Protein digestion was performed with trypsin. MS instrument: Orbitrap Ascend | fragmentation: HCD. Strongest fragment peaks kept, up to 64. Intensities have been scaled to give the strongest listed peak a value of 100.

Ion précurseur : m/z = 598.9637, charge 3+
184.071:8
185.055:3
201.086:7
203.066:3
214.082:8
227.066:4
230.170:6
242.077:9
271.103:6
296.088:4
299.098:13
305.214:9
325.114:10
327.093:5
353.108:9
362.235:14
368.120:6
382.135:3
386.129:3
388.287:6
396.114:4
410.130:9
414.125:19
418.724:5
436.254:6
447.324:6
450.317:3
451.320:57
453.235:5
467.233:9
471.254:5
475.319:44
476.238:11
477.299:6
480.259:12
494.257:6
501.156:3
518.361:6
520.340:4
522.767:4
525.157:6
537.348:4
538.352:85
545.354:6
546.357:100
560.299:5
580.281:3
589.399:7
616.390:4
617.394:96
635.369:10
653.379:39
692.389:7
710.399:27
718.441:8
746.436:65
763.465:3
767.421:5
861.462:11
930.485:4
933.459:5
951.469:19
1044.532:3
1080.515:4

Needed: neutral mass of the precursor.
1793.869 Da [(m/z − 1.00728) × 3].

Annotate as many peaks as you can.
int. DS-H2O 185.055, int. AE 201.086, int. DS 203.066, intact tag 305.214, b1 362.235, y6-H3PO4++ 418.724, a2 447.324, y1 451.320, b2 475.319, y7-H3PO4++ 476.238, a3 518.361, y2-H2O 520.340, y2 538.352, b3 546.357, a4 589.399, b4 617.394, y3-H2O 635.369, y3 653.379, y4-H2O 692.389, y4 710.399, a5 718.441, b5 746.436, y5 767.421, b6 861.462, b7-H3PO4 930.485, y7-H3PO4 951.469, b9-H3PO4 1044.532, y8-H3PO4 1080.515

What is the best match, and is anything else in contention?
(tmtpro)-GLAAEDS(ph)GGDSK(tmtpro) - confident, 99%

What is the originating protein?
N-alpha-acetyltransferase 10 (NAA10, P41227), residues 199 to 210.